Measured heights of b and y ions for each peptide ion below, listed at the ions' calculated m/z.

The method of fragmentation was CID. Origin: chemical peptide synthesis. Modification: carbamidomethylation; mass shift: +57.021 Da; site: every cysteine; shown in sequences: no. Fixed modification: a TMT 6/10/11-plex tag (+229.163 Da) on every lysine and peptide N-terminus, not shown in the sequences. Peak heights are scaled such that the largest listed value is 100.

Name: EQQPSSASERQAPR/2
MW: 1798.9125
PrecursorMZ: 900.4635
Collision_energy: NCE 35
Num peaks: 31
272.17 3 y2
343.21 5 y3
359.21 21 b1
471.27 21 y4
487.27 26 b2
593.30 5 y11 2+
615.33 74 b3
627.37 36 y5
657.33 10 y12 2+
665.33 10 b10 2+
712.38 51 b4
721.36 100 y13 2+
729.36 13 b11 2+
756.41 10 y6
764.88 38 b12 2+
799.41 13 b5
813.41 31 b13 2+
843.44 10 y7
886.45 13 b6
914.48 5 y8
957.48 13 b7
1001.51 5 y9
1044.52 8 b8
1173.56 46 b9
1185.60 28 y11
1313.66 5 y12
1329.66 13 b10
1441.71 5 y13
1457.72 5 b11
1528.76 13 b12
1625.81 8 b13

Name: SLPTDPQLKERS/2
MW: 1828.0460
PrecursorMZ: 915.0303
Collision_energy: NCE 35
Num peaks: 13
317.20 4 b1
430.29 9 b2
543.83 13 y7 2+
628.39 2 b4
700.39 3 y10 2+
743.41 83 b5
748.45 1 y4
756.93 1 y11 2+
861.54 5 y5
862.51 12 b11 2+
1086.65 100 y7
1399.77 10 y10
1512.86 1 y11

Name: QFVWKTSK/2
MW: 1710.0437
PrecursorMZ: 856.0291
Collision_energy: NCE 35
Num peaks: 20
358.23 52 b1
376.28 83 y1
461.31 3 y4 2+
463.31 24 y2
505.30 68 b2
554.35 19 y5 2+
564.36 65 y3
574.36 18 b5 2+
604.37 87 b3
624.88 12 b6 2+
668.39 21 b7 2+
677.42 80 y7 2+
790.44 38 b4
921.61 40 y4
1107.69 100 y5
1147.70 37 b5
1206.76 37 y6
1248.75 28 b6
1335.78 60 b7
1353.83 82 y7

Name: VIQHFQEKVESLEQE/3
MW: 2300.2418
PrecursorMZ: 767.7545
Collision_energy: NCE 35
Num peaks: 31
276.12 3 y2
329.24 3 b1
354.22 11 b4 2+
405.16 2 y3
427.76 8 b5 2+
442.32 5 b2
491.79 11 b6 2+
518.25 2 y4
556.31 8 b7 2+
570.38 18 b3
595.83 31 y8 2+
605.28 5 y5
660.35 2 y9 2+
707.44 21 b4
724.38 5 y10 2+
734.32 5 y6
734.94 39 b8 2+
784.47 38 b9 2+
797.91 2 y11 2+
833.39 3 y7
848.99 49 b10 2+
854.51 5 b5
866.44 3 y12 2+
892.51 26 b11 2+
949.05 41 b12 2+
1013.57 100 b13 2+
1077.60 7 b14 2+
1111.61 2 b7
1190.65 5 y8
1319.69 5 y9
1447.75 3 y10

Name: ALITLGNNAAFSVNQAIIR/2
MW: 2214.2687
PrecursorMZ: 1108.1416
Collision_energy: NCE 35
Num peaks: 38
401.29 4 y3
414.29 46 b2
472.32 6 y4
527.38 49 b3
595.34 2 y11 2+
600.38 7 y5
628.42 43 b4
709.38 1 y13 2+
714.43 22 y6
737.89 2 y14 2+
741.51 30 b5
798.53 17 b6
813.49 10 y7
844.96 2 y16 2+
900.53 41 y8
901.50 11 y17 2+
912.57 16 b7
958.04 3 y18 2+
1026.61 16 b8
1047.59 29 y9
1097.65 10 b9
1118.63 27 y10
1168.69 25 b10
1189.67 21 y11
1303.71 21 y12
1315.76 25 b11
1402.79 10 b12
1417.75 22 y13
1474.78 100 y14
1501.86 6 b13
1587.86 35 y15
1615.90 5 b14
1688.91 74 y16
1743.96 5 b15
1801.99 25 y17
1815.00 3 b16
1915.08 10 y18
1928.08 7 b17

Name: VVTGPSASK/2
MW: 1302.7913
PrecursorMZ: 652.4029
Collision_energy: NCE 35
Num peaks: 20
329.24 36 b1
359.72 4 y5 2+
376.28 54 y1
388.23 3 y6 2+
428.31 32 b2
438.75 2 y7 2+
463.31 20 y2
488.29 6 y8 2+
529.35 30 b3
534.34 15 y3
586.38 30 b4
621.38 100 y4
683.43 3 b5
718.43 28 y5
770.46 7 b6
775.45 37 y6
841.50 7 b7
876.50 49 y7
928.53 9 b8
975.57 44 y8

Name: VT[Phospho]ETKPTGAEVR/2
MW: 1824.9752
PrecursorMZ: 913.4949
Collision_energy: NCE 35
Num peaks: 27
274.19 18 y2
329.24 13 b1
403.23 3 y3
474.27 4 y4
510.25 8 b2
531.29 14 y5
543.83 2 y8 2+
594.35 7 y9 2+
632.34 3 y6
639.30 10 b3
658.87 12 y10 2+
712.38 6 b9 2+
729.39 100 y7
740.34 9 b4
749.38 9 y11 2+
776.90 4 b10 2+
826.44 9 b11 2+
1086.65 37 y8
1097.60 25 b5
1187.69 38 y9
1295.70 2 b7
1316.74 66 y10
1352.72 2 b8
1423.76 3 b9
1497.75 3 y11
1552.80 21 b10
1651.87 10 b11

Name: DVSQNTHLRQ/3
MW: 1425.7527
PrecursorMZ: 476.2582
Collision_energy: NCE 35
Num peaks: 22
147.08 6 y1
208.63 3 y3 2+
277.16 29 y4 2+
303.18 24 y2
327.69 26 y5 2+
345.20 22 b1
384.71 13 y6 2+
416.26 73 y3
444.27 41 b2
448.74 9 y7 2+
492.25 22 y8 2+
506.26 37 b7 2+
531.30 41 b3
541.79 13 y9 2+
553.32 100 y4
562.80 19 b8 2+
640.85 86 b9 2+
654.37 31 y5
659.36 45 b4
768.41 21 y6
773.40 27 b5
874.45 21 b6

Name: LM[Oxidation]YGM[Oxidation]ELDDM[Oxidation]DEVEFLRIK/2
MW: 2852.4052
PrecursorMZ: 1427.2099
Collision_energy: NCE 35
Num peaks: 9
905.61 33 y5
1133.72 17 y7
1214.56 67 b8
1262.77 100 y8
1329.59 67 b9
1377.79 17 y9
1524.83 83 y10
1591.65 33 b11
1639.86 83 y11

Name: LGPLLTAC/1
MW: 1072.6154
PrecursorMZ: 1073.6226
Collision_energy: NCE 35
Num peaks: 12
343.25 9 b1
351.13 2 y3
400.28 15 b2
464.22 7 y4
497.33 3 b3
577.30 1 y5
610.41 61 b4
674.35 8 y6
723.50 100 b5
731.38 29 y7
824.54 84 b6
895.58 92 b7